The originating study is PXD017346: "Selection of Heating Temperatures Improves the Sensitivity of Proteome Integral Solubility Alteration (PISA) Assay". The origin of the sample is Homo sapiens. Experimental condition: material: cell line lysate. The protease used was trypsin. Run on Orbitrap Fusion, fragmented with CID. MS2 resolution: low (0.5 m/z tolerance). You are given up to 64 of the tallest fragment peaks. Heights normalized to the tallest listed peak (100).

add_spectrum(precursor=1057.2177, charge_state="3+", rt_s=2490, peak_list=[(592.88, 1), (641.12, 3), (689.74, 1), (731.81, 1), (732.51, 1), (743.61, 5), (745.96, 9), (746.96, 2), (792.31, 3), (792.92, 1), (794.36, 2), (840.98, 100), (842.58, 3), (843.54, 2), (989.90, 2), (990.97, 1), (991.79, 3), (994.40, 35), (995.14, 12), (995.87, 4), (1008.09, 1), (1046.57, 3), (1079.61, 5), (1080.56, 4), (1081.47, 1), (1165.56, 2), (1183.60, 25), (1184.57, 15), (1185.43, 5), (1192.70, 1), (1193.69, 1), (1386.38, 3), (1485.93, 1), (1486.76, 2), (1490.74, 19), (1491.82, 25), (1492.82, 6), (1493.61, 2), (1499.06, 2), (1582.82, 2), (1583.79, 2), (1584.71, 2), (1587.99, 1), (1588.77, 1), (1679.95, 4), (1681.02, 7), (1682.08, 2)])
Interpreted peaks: 1079.61 = y(11), 1485.93 = y(15), 743.61 = y(15)++, 1582.82 = y(16) +P, 792.31 = y(16)++, 1679.95 = y(17) +P, 994.40 = y(20)++ +PPL, 1183.60 = b(9), 641.12 = b(10)++ +P, 1490.74 = b(12) +PL, 745.96 = b(12)++, 1080.56 = y(11) isotope, 1184.57 = b(9) isotope, 1583.79 = y(16) isotope
Top hit: [TMT6plex]-EDHGLETGDPPLPPPPVLPGPGEELPGAR - strong, 90%
Molecular formula: C139[13C]4H222N35[15N]O45
Precursor mass error: +0.6 ppm
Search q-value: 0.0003
Protein match: Uncharacterized protein C9orf40 (C9orf40, Q8IXQ3)
Position in protein: 88-116
Taxon: Homo sapiens
Neutral mass: 3168.631 Da
Order taken from the database: E1-D9, P11-L12, P15-L18, P19-R29